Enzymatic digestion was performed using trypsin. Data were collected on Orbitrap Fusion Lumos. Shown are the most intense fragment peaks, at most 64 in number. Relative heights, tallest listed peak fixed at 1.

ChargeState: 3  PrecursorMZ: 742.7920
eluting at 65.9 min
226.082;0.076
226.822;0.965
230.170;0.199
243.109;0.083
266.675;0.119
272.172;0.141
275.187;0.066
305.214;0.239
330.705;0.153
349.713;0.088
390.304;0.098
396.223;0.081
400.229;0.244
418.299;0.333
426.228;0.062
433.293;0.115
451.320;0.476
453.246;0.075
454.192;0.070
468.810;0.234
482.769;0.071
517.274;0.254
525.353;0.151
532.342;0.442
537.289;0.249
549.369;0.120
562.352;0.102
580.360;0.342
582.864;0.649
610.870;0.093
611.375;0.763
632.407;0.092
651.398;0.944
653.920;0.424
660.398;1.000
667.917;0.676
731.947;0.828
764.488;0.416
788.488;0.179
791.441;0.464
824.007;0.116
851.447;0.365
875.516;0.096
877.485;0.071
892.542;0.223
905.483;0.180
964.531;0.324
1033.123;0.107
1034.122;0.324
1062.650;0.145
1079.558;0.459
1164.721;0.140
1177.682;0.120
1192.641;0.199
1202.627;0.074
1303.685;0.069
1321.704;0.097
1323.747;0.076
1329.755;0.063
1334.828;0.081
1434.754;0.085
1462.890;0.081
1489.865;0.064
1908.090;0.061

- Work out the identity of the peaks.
  451.320 y1 +K[+304.2071] | 580.360 y2 +E | 651.398 y3 +A | 764.488 y4 +I | 892.542 y5 +Q | 1062.650 y7 +GI | 1177.682 y8 +N[+0.9840] | 1489.865 y12 | 433.293 b3++ +[+304.2071]-K[+304.2071]GA | 468.810 b4++ +A | 525.353 b5++ +L | 1164.721 b6 +N[+0.9840] | 582.864 b6++ | 611.375 b7++ +G | 1334.828 b8 +I | 667.917 b8++ | 1462.890 b9 +Q | 731.947 b9++ | 788.488 b10++ +I | 824.007 b11++ +A | 562.352 y2-H2O | 875.516 y5-NH3 | 305.214 tag ion

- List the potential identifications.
  [+304.2071]-K[+304.2071]GAALN[+0.9840]GIQIAEK[+304.2071]
Match confidence: confident, 99%